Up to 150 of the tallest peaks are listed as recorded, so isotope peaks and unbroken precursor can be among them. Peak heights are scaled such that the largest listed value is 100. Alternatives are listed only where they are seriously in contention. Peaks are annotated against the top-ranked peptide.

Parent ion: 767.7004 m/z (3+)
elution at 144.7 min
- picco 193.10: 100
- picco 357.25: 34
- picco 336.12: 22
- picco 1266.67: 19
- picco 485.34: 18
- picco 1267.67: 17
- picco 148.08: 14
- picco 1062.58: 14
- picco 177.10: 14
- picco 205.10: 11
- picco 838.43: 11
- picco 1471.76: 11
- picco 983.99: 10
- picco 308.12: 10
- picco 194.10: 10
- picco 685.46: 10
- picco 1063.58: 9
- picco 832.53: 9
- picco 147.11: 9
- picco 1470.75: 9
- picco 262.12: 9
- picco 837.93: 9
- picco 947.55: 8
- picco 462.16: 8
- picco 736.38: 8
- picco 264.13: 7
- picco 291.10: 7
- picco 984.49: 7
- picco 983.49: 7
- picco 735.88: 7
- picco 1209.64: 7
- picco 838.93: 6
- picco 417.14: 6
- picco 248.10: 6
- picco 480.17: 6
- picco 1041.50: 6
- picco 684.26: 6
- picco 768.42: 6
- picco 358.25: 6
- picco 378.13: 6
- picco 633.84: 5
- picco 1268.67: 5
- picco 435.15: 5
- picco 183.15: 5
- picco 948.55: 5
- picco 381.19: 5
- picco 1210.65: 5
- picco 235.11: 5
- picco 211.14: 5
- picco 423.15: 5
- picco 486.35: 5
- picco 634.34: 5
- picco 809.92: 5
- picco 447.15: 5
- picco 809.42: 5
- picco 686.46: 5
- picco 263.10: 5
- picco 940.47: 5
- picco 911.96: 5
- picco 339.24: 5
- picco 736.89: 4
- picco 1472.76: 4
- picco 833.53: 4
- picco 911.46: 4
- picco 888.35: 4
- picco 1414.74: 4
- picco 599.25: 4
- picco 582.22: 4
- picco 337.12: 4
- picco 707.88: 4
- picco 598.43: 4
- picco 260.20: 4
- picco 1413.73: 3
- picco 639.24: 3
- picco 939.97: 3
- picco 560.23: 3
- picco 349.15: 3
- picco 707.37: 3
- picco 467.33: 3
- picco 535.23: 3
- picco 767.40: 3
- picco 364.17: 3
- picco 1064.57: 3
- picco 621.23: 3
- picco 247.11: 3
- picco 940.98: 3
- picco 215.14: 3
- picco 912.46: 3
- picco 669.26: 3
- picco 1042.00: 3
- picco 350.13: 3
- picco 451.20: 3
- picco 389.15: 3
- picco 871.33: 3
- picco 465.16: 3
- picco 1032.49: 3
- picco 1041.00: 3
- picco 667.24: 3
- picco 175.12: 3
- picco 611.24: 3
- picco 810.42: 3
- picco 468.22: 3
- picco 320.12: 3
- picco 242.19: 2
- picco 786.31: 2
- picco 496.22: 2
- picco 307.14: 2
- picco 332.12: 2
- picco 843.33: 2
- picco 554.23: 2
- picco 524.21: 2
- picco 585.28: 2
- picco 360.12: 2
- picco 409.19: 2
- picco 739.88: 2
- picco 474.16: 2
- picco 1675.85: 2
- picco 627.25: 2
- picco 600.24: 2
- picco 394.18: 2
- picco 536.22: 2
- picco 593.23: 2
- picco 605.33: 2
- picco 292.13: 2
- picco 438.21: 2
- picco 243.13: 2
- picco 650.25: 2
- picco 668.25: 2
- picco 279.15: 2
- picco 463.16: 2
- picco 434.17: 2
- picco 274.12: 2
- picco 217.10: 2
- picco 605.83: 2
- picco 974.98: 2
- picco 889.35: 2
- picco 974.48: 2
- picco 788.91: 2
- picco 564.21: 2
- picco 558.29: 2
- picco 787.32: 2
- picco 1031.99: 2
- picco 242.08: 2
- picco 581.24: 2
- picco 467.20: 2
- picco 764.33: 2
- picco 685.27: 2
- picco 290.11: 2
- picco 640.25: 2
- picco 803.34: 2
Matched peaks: y1 at 147.11, y2 at 260.20, y3 at 357.25, y4 at 485.34, y5 at 598.43, y6 at 685.46, y7 at 832.53, y8 at 947.55, y9 at 1062.58, y10 at 1209.64, y10^2+ at 605.33, y11 at 1266.67, y11^2+ at 633.84, y12 at 1413.73, y12^2+ at 707.37, y13 at 1470.75, y13^2+ at 735.88, y14^2+ at 809.42, y15^2+ at 837.93, y16^2+ at 911.46, y17^2+ at 939.97, y18^2+ at 983.49, y19^2+ at 1041.00, b2 at 336.12, b3 at 423.15, b4 at 480.17, b5 at 627.25, b6 at 684.26, b8 at 888.35, y2-H2O at 242.19, y3-H2O at 339.24, y4-H2O at 467.33, y18-H2O^2+ at 974.48, y19-H2O^2+ at 1031.99, y19-NH3^2+ at 1032.49, b4-H2O at 462.16, a1 at 193.10, a2 at 308.12, a5 at 599.25, GF-CO internal at 177.10, PI-CO internal at 183.15, GF internal at 205.10, PI internal at 211.14, FS-H2O internal at 217.10, FS internal at 235.11, GFG internal at 262.12, FD internal at 263.10, SGF-H2O internal at 274.12, SGF internal at 292.13, GFD internal at 320.12, DFS-H2O internal at 332.12, SGFG internal at 349.15, DFS internal at 350.13, FDD internal at 378.13, GFGF internal at 409.19, GFDD internal at 435.15, a1 isotope at 194.10, b2 isotope at 337.12, y3 isotope at 358.25, y4 isotope at 486.35, y11^2+ isotope at 634.34, b6 isotope at 685.27, y6 isotope at 686.46, y12^2+ isotope at 707.88, y13^2+ isotope at 736.38, y13^2+ 2nd isotope at 736.89, y14^2+ isotope at 809.92, y14^2+ 2nd isotope at 810.42, y7 isotope at 833.53, y15^2+ isotope at 838.43, y15^2+ 2nd isotope at 838.93, b8 isotope at 889.35, y16^2+ isotope at 911.96, y16^2+ 2nd isotope at 912.46, y17^2+ isotope at 940.47, y17^2+ 2nd isotope at 940.98, y8 isotope at 948.55, y18-H2O^2+ isotope at 974.98, y18^2+ isotope at 983.99, y18^2+ 2nd isotope at 984.49, y19^2+ isotope at 1041.50, y19^2+ 2nd isotope at 1042.00, y9 isotope at 1063.58, y10 isotope at 1210.65, y11 isotope at 1267.67, y11 2nd isotope at 1268.67, y12 isotope at 1414.74, y13 isotope at 1471.76, y13 2nd isotope at 1472.76
Peptide matches:
  [Carbamidomethyl]-YDSGFGFGFGFDDFSIKPIK - high
Modified residues: carbamidomethylation on the N-terminus; Calculated mass: 2300.0790 Da; Explained intensity: 78%; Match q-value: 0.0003; Measured neutral mass: 2300.079 Da; Residues the ladder does not order: none

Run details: The biological material was derived from Arabidopsis thaliana. The digest was prepared with trypsin.